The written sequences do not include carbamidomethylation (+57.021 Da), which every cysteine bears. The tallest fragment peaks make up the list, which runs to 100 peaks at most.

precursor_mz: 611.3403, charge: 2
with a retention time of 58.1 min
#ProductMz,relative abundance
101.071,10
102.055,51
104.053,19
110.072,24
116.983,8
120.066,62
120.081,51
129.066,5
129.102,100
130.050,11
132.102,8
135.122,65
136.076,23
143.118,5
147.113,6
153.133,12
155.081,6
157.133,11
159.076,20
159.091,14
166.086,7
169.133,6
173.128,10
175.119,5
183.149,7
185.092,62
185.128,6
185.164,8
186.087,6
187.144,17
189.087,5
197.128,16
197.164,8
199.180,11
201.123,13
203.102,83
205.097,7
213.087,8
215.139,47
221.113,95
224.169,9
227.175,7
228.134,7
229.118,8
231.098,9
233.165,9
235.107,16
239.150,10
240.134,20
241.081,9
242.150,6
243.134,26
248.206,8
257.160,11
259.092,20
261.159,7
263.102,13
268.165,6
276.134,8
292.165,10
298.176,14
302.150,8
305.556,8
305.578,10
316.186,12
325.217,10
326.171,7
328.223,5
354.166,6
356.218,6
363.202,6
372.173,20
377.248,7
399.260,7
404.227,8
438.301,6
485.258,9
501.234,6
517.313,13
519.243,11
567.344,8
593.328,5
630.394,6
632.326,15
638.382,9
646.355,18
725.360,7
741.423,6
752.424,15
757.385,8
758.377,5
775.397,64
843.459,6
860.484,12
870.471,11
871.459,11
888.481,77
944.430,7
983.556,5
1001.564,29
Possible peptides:
  KQFLEELLTT	99%
PTMs: none
Elemental formula: C56H92N12O18
Calculated mass: 1220.6653 Da
Precursor mass error: +0.6 ppm
Bond coverage: 8 of 9
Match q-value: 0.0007
Observed mass: 1220.666 Da
Residues whose order the peaks leave open: K1-Q2
Assignments:
101.071: imm Q
102.055: y1-H2O
120.066: y1
120.081: imm F
203.102: y2-H2O
221.113: y2
239.150: b2-H2O
240.134: b2-NH3
257.160: b2
316.186: y3-H2O
328.223: internal LLT
354.166: internal LEE-H2O
356.218: internal ELL
372.173: internal LEE
404.227: b3
485.258: internal LEEL
517.313: b4
519.243: internal FLEE
646.355: b5
757.385: b6-H2O
758.377: b6-NH3
775.397: b6
860.484: a7
870.471: b7-H2O
871.459: b7-NH3
888.481: b7
983.556: b8-H2O
1001.564: b8

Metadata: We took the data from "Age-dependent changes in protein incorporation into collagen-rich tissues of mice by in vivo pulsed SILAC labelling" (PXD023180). Species: Mus musculus. Recorded for this sample: treatment: pulsed SILAC heavy lysine diet. Proteins were proteolysed with trypsin. The data were collected using HCD fragmentation.